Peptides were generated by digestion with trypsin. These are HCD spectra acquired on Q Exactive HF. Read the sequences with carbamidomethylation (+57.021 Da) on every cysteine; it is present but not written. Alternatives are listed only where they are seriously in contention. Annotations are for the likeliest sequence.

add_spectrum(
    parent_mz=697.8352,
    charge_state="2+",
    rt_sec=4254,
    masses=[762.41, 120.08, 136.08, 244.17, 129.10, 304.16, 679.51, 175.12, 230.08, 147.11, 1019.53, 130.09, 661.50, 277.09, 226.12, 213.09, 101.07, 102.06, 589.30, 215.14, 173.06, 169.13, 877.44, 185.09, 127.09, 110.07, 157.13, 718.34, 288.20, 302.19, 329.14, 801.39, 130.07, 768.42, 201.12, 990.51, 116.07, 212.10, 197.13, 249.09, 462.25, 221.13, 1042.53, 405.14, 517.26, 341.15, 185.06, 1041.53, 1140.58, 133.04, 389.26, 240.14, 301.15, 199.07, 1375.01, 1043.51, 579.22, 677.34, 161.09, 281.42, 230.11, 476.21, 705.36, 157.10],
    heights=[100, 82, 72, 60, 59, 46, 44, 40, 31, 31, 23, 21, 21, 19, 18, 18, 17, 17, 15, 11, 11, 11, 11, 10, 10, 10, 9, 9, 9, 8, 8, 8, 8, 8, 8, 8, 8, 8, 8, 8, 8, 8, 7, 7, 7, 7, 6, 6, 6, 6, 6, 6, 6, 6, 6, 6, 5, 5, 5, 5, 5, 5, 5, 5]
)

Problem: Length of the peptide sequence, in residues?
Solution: The peptide has 11 residues.

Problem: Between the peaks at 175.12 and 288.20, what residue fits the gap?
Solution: Between the peaks lies a gap of 113.08, matching leucine or isoleucine (L/I), for which the residue mass is 113.08.

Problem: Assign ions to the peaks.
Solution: 175.12: y1 +R; 288.20: y2 +L; 389.26: y3 +T; 762.41: y6 +PFE; 877.44: y7 +D; 277.09: b2 +M[Oxidation]E; 405.14: b3 +Q; 213.09: b2-CH4SO; 249.09: a2; 101.07: Q immonium; 102.06: E immonium; 120.08: F immonium

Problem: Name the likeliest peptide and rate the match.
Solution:
  M[Oxidation]EQLDPFETLR	almost certain, 99%